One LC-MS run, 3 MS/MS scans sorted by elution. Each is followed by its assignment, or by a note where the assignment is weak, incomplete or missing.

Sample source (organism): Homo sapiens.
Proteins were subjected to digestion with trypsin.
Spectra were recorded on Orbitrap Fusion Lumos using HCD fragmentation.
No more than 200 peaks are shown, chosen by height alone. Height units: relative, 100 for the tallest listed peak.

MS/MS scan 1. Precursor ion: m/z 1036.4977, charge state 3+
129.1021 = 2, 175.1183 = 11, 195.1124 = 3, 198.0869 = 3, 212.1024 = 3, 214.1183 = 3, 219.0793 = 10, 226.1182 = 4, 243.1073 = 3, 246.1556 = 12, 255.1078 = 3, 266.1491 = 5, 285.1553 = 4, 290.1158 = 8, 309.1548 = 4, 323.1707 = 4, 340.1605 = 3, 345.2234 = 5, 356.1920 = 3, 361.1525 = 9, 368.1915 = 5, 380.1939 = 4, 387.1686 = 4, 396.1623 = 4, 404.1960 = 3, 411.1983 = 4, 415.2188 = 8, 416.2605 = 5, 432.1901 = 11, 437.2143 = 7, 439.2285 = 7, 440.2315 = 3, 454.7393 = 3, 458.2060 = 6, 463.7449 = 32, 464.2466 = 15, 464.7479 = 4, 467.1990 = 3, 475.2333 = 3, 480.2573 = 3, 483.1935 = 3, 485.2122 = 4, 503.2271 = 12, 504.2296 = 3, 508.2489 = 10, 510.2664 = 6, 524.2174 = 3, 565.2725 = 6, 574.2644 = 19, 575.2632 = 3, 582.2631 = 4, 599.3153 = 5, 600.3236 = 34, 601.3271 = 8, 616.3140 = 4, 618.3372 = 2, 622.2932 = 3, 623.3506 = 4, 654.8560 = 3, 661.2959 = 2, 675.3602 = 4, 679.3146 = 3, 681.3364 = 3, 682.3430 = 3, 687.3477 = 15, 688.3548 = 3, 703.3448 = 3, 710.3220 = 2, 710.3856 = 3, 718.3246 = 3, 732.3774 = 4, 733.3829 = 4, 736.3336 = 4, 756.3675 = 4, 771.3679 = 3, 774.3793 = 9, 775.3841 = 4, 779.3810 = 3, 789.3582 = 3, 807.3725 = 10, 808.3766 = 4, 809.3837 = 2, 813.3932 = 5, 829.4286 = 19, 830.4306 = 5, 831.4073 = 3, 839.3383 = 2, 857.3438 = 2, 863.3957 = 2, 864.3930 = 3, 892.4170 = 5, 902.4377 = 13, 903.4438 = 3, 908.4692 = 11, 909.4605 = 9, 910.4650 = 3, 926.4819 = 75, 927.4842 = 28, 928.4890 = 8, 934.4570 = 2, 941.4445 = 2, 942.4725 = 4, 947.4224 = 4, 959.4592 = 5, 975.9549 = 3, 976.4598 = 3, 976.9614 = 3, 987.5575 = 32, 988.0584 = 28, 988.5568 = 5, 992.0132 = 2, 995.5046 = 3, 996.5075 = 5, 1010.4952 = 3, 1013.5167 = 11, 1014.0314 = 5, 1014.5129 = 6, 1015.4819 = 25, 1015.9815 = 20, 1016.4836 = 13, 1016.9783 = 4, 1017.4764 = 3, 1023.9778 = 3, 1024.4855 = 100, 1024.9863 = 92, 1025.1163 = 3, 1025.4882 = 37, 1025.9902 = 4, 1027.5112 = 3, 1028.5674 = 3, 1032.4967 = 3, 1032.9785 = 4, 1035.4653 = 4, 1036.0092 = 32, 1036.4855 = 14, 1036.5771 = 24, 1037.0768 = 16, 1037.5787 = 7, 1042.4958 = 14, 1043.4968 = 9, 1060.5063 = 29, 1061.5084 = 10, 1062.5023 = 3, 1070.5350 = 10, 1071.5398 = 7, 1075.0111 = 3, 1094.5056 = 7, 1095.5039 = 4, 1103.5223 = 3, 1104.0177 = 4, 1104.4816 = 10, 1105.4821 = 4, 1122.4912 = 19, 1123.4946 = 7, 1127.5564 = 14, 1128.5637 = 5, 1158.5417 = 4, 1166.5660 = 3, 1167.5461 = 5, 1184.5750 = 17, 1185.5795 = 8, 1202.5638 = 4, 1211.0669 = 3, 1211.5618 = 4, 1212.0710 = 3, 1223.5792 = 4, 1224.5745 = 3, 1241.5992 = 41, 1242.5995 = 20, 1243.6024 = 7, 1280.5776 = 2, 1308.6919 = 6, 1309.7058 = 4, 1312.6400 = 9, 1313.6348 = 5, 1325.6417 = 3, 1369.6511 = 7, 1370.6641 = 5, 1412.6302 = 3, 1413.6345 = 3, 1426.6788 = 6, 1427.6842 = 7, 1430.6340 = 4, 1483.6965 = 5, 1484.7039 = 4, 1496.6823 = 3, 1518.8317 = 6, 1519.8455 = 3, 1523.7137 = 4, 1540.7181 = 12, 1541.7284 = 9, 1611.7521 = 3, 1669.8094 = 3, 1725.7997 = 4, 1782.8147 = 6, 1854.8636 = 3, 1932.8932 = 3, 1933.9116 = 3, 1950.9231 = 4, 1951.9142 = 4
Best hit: M[Oxidation]AAAAAALSGAGTPPAGGGAGGGGAGGGGSPPGGW[Oxidation]AVAR, moderate
Labelled peaks: y1 at 175.12 | int PP at 195.11 | int PGG at 212.10 | int AAA at 214.12 | b2 at 219.08 | b3-CH4SO at 226.12 | int AGGG at 243.11 | y2 at 246.16 | int PPA at 266.15 | int AAAA at 285.16 | b3 at 290.12 | int PPGG at 309.15 | int PPAG at 323.17 | int PAGGG at 340.16 | y3 at 345.22 | b4 at 361.15 | b5-CH4SO at 368.19 | int PPAGG at 380.19 | a5 at 404.20 | int PAGGGA at 411.20 | y8++ at 415.22 | y4 at 416.26 | b5 at 432.19 | int PPAGGG at 437.21 | b6-CH4SO at 439.23 | b6-CH4SO M+1 at 440.23 | y9++ at 463.74 | y9++ M+1 at 464.25 | y9++ M+2 at 464.75 | a6 at 475.23 | b6-H2O at 485.21 | b6 at 503.23 | b6 M+1 at 504.23 | b7-CH4SO at 510.27 | b7 at 574.26 | b7 M+1 at 575.26 | int PPGGW[Oxidation]A at 582.26 | y5 at 618.34 | b8-CH4SO at 623.35 | y6 at 675.36 | b8 at 687.35 | b8 M+1 at 688.35 | b9-CH4SO at 710.39 | y7 at 732.38 | y7 M+1 at 733.38 | b9-H2O at 756.37 | b9 at 774.38 | b9 M+1 at 775.38 | b10-H2O at 813.39 | y8 at 829.43 | y8 M+1 at 830.43 | b10 at 831.41 | y22++ at 863.40 | b11 at 902.44 | b11 M+1 at 903.44 | y9-NH3 at 909.46 | y9-NH3 M+1 at 910.47 | y9 at 926.48 | y9 M+1 at 927.48 | y9 M+2 at 928.49 | b12-H2O at 941.44 | b12 at 959.46 | y25++ at 975.95 | y25++ M+1 at 976.46 | y25++ M+2 at 976.96 | y10-H2O at 995.50 | b13-CH4SO at 996.51 | y10 at 1013.52 | y10 M+1 at 1014.51 | y26-H2O++ at 1015.48 | y26-H2O++ M+1 at 1015.98 | y26-H2O++ M+2 at 1016.48 | y26-H2O++ M+3 at 1016.98 | y26++ at 1024.49 | y26++ M+1 at 1024.99 | y26++ M+2 at 1025.49 | y26++ M+3 at 1025.99 | p+++ at 1036.49 | b13-H2O at 1042.50 | b13-H2O M+1 at 1043.50 | b13 at 1060.51 | b13 M+1 at 1061.51 | b13 M+2 at 1062.50 | y11 at 1070.54 | y11 M+1 at 1071.54 | y27++ at 1075.01 | y28-H2O++ at 1094.51 | y28++ at 1103.52 | y28++ M+1 at 1104.02 | y12 at 1127.56 | y12 M+1 at 1128.56 | y30-H2O++ at 1158.54 | y13-H2O at 1166.57 | y30++ at 1167.55 | y13 at 1184.58 | y13 M+1 at 1185.58 | y31++ at 1211.07 | y31++ M+1 at 1211.56 | y31++ M+2 at 1212.07 | y14-H2O at 1223.58 | y14-H2O M+1 at 1224.57 | y14 at 1241.60 | y14 M+1 at 1242.60 | y14 M+2 at 1243.60 | y15 at 1312.64 | y15 M+1 at 1313.63 | b16 at 1325.64 | y16 at 1369.65 | y16 M+1 at 1370.66 | y17 at 1426.68 | y17 M+1 at 1427.68 | y18 at 1483.70 | y18 M+1 at 1484.70 | y19 at 1540.72 | y19 M+1 at 1541.73 | y20 at 1611.75 | y22 at 1725.80 | y23 at 1782.81 | y25-H2O at 1932.89 | y25-H2O M+1 at 1933.91 | y25 at 1950.92 | y25 M+1 at 1951.91

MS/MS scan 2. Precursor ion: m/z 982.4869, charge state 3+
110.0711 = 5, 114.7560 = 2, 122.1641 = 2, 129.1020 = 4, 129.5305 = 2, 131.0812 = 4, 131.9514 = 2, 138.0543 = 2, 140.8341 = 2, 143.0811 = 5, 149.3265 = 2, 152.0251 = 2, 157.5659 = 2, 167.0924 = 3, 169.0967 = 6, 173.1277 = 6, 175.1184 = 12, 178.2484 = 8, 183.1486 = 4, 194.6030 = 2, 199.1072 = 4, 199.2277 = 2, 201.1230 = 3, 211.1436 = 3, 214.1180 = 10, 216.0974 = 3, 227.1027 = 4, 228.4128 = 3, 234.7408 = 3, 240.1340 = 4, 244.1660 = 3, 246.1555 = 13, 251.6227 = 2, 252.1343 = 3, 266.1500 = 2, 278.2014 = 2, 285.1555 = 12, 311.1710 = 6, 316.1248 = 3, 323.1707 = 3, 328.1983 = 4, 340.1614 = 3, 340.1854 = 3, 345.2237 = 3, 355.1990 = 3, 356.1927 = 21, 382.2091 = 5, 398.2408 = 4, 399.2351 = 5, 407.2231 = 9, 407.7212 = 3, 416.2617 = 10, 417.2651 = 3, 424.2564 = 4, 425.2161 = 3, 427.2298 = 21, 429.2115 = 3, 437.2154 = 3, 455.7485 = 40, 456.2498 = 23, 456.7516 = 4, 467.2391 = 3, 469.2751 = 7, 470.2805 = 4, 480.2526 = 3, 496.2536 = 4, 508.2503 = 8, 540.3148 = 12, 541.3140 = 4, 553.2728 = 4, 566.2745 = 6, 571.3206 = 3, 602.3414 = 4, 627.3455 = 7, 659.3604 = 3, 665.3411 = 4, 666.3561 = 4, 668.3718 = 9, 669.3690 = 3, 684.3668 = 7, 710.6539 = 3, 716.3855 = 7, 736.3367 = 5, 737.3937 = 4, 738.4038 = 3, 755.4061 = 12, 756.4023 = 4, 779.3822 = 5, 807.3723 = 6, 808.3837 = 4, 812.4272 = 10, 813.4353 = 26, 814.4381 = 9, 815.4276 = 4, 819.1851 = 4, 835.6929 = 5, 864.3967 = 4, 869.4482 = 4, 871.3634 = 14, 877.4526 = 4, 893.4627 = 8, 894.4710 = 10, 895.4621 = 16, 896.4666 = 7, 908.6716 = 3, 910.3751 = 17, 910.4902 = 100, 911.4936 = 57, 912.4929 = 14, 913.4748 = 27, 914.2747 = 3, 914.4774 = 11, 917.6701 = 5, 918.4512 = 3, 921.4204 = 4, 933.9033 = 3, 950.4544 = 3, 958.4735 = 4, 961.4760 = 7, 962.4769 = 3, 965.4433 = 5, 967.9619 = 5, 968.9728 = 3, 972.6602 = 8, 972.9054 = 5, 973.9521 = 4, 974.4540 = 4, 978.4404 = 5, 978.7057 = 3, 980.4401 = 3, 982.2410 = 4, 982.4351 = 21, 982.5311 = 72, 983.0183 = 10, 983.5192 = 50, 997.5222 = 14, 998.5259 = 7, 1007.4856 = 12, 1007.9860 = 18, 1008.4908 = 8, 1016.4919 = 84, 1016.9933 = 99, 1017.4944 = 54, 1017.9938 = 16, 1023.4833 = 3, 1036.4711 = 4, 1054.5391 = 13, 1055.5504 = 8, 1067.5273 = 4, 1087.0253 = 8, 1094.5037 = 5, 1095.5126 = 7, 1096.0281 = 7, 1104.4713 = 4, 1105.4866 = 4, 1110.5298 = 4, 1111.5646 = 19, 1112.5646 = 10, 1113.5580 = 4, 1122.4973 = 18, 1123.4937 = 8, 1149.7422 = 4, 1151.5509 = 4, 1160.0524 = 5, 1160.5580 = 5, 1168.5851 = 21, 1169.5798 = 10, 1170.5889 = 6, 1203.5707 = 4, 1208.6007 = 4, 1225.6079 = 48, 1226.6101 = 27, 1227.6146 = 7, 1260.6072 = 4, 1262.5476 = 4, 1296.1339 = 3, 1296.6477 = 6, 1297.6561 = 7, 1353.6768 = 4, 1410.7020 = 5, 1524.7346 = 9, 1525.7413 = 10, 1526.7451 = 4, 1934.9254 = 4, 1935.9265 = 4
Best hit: AAAAAALSGAGTPPAGGGAGGGGAGGGGSPPGGWAVAR selected as M+1, very high
Calculated mass: 2943.4336 Da
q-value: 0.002
From protein: Forkhead box protein K2 (FOXK2, Q01167)
Labelled peaks: b2 at 143.08 | int PA at 169.10 | int LS-CO at 173.13 | y1 at 175.12 | int TP at 199.11 | int LS at 201.12 | b3 at 214.12 | int SGA at 216.10 | y2 at 246.16 | int PPG at 252.13 | int PPA at 266.15 | b4 at 285.16 | int PPAG at 323.17 | y3-NH3 at 328.20 | int PAGGG at 340.16 | y3 at 345.22 | b5 at 356.19 | y4-NH3 at 399.24 | y8++ at 407.22 | y8++ M+1 at 407.72 | y4 at 416.26 | y4 M+1 at 417.27 | b6 at 427.23 | int PPAGGG at 437.22 | y9++ at 455.75 | y9++ M+1 at 456.25 | y9++ M+2 at 456.75 | b7 at 540.31 | b7 M+1 at 541.31 | int PPGGWA at 566.27 | y5 at 602.34 | b8 at 627.35 | y6 at 659.36 | b9-H2O at 666.36 | b9 at 684.37 | y7 at 716.39 | b10-H2O at 737.39 | b10-H2O M+1 at 738.40 | b10 at 755.41 | b11 at 812.43 | y8 at 813.44 | y8 M+1 at 814.44 | y9-NH3 at 893.46 | y9-NH3 M+1 at 894.47 | b12-H2O at 895.46 | b12-H2O M+1 at 896.47 | y9 at 910.49 | y9 M+1 at 911.49 | y9 M+2 at 912.49 | b12 at 913.47 | b12 M+1 at 914.48 | y37+++ at 958.47 | y25++ at 967.96 | y10 at 997.52 | y10 M+1 at 998.53 | y26-H2O++ at 1007.49 | y26-NH3++ at 1007.99 | y26-NH3++ M+1 at 1008.49 | y26++ at 1016.49 | y26++ M+1 at 1016.99 | y26++ M+2 at 1017.49 | y26++ M+3 at 1017.99 | y11 at 1054.54 | y11 M+1 at 1055.55 | y12 at 1111.56 | y12 M+1 at 1112.56 | y13-NH3 at 1151.55 | y13 at 1168.59 | y13 M+1 at 1169.58 | y13 M+2 at 1170.59 | y14 at 1225.61 | y14 M+1 at 1226.61 | y14 M+2 at 1227.61 | y15 at 1296.65 | y15 M+1 at 1297.66 | y16 at 1353.68 | y19 at 1524.73 | y19 M+1 at 1525.74 | y19 M+2 at 1526.75 | y25 at 1934.93 | y25 M+1 at 1935.93

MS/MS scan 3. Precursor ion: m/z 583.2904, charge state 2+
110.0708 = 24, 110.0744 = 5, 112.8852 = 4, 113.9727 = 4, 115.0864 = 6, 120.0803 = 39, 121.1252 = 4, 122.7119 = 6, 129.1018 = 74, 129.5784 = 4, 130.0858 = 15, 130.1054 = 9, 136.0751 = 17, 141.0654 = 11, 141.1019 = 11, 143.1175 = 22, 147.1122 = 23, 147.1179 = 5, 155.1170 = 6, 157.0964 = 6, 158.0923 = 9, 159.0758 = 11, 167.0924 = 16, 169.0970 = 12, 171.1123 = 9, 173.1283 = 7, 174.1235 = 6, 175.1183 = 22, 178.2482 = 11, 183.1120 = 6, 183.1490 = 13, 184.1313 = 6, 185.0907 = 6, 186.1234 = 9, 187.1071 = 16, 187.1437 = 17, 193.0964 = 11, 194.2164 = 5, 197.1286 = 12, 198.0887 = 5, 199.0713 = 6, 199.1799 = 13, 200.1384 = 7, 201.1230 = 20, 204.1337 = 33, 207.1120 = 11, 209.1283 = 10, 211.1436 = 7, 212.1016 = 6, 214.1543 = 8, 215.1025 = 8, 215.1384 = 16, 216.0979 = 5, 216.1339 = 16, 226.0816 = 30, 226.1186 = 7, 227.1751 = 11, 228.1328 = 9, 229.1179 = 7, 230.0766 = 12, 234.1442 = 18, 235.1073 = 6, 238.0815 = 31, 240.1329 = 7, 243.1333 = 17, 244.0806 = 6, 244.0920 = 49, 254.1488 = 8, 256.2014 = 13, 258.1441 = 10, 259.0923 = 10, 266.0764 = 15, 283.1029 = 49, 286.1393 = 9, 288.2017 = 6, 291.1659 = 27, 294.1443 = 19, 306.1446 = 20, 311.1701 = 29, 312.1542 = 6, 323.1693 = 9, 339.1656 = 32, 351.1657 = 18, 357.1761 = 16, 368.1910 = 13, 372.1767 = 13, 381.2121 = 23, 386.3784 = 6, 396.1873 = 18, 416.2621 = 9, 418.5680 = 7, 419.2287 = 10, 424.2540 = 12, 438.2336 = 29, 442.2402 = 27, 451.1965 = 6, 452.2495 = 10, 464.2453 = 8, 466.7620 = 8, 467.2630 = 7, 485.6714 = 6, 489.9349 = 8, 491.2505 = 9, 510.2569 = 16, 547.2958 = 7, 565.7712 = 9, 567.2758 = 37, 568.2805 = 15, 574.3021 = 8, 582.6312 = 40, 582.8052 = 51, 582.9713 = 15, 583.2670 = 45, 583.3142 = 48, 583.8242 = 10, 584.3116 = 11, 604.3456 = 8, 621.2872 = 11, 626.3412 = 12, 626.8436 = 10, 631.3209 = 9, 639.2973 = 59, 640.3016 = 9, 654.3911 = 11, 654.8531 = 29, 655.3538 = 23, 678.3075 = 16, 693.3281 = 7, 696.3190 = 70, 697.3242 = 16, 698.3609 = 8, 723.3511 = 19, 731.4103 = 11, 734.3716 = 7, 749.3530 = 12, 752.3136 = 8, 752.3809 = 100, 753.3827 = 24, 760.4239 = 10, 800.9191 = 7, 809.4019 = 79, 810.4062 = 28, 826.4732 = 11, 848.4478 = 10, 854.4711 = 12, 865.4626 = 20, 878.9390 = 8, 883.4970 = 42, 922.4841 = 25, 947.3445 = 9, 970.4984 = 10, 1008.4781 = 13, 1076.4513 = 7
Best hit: ENILEE[Carbamidomethyl]FSK, low or ENILE[Carbamidomethyl]EFSK, very low
The site of the modification is ambiguous.
Labelled peaks for the leading candidate: Imm-F at 120.08 | y1-H2O at 129.10 | y1-NH3 at 130.09 | y1-H2O M+1 at 130.11 | y1 at 147.11 | a2 at 216.10 | y2-H2O at 216.13 | b2-H2O at 226.08 | y2 at 234.14 | b2 at 244.09 | b3-H2O at 339.17 | b3 at 357.18 | y3 at 381.21 | b4-H2O at 452.25 | y8-NH3++ at 510.26 | y4 at 567.28 | y4 M+1 at 568.28 | y5-H2O at 678.31 | y5 at 696.32 | y5 M+1 at 697.32 | y6 at 809.40 | y6 M+1 at 810.41 | y7 at 922.48